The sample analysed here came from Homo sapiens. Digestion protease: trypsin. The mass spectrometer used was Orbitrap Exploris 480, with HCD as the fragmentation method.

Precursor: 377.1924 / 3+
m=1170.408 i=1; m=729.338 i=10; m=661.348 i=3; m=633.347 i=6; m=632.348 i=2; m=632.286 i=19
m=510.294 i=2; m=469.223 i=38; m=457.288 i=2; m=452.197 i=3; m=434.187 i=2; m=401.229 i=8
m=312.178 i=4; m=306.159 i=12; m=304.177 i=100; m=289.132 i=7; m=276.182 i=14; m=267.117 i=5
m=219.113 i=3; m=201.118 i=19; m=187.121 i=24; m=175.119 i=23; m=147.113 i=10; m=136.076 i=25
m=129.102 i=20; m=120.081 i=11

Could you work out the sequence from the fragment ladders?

The precursor at m/z 377.1924, charge 3+, has a neutral mass of 1128.555 Da.

Start at 19.018 (water plus a proton) and follow the y series from the C-terminus:
y1 175.119: +156.101 = R
y2 306.159: +131.040 = M
y3 469.223: +163.064 = Y
y4 632.286: +163.063 = Y
y5 729.338: +97.052 = P
The gap from the last y ion to the whole peptide (MH+) is 400.22, which corresponds to residues not identified by this step

The b ions, taken from the N-terminus, build up from a proton (1.007):
b2 304.177: +303.170 = perhaps F + R (order unknown)
b3 401.229: +97.052 = P
b5 661.348: +260.119 = perhaps L/I + M(+15.99), or P + Y (order unknown)
Subtracting water and the last b ion from MH+: 450.20 = residues not identified by this step

What the steps support is {303.170}PPYYMR; they leave the rest open.

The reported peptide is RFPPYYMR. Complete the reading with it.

303.170 = RF (calculated 303.170)
Total: 1128.554 Da calculated, 1128.555 Da from the precursor.

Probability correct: 0.99
Labelled peaks:
mz,ion
304.18,b2
469.22,y3
136.08,immonium Y
175.12,y1
201.12,b3^2
632.29,y4
276.18,a2
306.16,y2
120.08,immonium F
729.34,y5
401.23,b3
289.13,y2-NH3
633.35,a5
661.35,b5
452.20,y3-NH3